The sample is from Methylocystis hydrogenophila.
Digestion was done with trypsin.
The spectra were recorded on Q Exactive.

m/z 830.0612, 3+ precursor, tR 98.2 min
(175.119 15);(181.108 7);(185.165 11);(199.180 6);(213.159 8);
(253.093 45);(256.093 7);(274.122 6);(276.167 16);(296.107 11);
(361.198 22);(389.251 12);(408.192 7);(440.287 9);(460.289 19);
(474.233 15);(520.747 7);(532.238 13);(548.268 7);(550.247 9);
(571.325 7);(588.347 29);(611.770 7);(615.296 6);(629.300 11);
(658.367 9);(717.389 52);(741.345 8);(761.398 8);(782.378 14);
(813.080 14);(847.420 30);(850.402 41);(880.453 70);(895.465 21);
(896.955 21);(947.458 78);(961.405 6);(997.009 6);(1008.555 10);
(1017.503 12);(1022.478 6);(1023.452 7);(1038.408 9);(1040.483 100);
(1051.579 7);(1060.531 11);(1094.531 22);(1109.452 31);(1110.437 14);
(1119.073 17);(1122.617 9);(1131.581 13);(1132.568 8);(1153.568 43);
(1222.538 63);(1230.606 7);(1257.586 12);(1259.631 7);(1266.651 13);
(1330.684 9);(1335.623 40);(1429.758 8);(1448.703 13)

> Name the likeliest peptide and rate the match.
1. GTDFYTSHEALLLC[Carbamidomethyl]YEQALTR 99%

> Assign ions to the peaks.
175.119 (y1); 256.093 (b3-18); 274.122 (int(LC[Carbamidomethyl])); 276.167 (y2); 389.251 (y3); 460.289 (y4); 520.747 (y8^2); 571.325 (y5-17); 588.347 (y5); 611.770 (b11^2); 717.389 (y6); 880.453 (y7); 1022.478 (y8-18); 1023.452 (y8-17); 1038.408 (b9); 1040.483 (y8); 1109.452 (b10); 1153.568 (y9); 1222.538 (b11); 1266.651 (y10); 1335.623 (b12); 1448.703 (b13)

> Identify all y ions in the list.
y1, y2, y3, y4, y5, y6, y7, y8, y9 and y10.